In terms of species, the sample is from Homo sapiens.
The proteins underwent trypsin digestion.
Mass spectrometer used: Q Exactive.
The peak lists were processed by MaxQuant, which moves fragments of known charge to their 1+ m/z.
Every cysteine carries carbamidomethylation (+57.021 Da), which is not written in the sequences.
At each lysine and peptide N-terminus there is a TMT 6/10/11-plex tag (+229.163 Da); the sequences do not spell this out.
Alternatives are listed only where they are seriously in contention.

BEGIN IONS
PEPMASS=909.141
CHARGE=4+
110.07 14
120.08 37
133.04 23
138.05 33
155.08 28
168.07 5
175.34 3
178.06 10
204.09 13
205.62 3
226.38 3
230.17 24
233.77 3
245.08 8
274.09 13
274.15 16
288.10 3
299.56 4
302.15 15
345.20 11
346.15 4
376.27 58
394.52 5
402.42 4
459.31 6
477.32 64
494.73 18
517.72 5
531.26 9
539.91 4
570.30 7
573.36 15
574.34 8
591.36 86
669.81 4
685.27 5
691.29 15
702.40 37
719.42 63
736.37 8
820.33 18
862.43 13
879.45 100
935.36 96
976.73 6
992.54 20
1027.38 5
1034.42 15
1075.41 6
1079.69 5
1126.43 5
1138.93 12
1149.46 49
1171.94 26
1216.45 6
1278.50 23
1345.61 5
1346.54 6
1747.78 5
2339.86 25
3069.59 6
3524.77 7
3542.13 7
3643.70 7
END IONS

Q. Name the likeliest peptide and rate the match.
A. {"DGECEDVDECAM[Oxidation]GTHTCQPGFLCQNTK": "secure, 98%"}

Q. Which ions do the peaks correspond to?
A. {"immonium H": 110.07, "immonium F": 120.08, "immonium C(cam)": 133.04, "int PG": 155.08, "whole tag": 230.17, "int ED": 245.08, "int PGF": 302.15, "b1+": 345.20, "y1+": 376.27, "y2-H2O+": 459.31, "y2+": 477.32, "b3+": 531.26, "y3-H2O+": 573.36, "y3-NH3+": 574.34, "y3+": 591.36, "b4+": 691.29, "y4-NH3+": 702.40, "y4+": 719.42, "b5+": 820.33, "y5-NH3+": 862.43, "y5+": 879.45, "b6+": 935.36, "y6+": 992.54, "b7+": 1034.42, "b8+": 1149.46, "b9+": 1278.50}

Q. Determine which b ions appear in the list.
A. b1, b3, b4, b5, b6, b7, b8 and b9.

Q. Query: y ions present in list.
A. y1, y2, y3, y4, y5 and y6.

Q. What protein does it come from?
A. Fibulin-2 (FBLN2, P98095), residues 759 to 785.

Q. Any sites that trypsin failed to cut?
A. There are none.